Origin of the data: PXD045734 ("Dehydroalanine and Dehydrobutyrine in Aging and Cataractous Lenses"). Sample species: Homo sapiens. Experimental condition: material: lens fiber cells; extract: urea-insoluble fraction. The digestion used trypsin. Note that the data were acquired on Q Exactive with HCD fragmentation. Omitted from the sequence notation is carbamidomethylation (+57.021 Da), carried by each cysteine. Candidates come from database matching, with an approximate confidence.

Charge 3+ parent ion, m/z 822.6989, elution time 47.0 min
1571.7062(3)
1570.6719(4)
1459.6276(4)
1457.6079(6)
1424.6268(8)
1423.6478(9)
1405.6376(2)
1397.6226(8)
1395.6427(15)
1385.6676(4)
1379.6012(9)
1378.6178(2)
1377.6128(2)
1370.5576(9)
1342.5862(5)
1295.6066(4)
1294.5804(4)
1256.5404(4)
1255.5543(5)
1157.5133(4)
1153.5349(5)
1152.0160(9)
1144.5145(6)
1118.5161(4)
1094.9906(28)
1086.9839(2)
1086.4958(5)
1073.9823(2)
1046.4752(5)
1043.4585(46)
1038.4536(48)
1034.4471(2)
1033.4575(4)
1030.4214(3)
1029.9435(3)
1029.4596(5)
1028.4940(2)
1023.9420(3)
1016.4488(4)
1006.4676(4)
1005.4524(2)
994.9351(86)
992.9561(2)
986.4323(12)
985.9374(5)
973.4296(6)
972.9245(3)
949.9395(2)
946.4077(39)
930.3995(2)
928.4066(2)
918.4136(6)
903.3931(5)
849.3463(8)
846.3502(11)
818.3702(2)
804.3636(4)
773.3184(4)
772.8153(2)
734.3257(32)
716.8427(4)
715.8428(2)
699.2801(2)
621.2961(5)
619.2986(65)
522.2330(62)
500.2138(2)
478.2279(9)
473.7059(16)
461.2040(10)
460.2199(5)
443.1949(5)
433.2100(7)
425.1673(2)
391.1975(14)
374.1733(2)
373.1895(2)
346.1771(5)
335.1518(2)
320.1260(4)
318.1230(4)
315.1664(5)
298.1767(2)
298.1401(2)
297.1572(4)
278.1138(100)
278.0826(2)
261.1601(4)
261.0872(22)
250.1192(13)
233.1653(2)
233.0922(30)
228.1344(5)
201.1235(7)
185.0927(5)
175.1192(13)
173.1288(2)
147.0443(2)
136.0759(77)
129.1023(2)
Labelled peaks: none
Call: none found
Observed mass: 2465.075 Da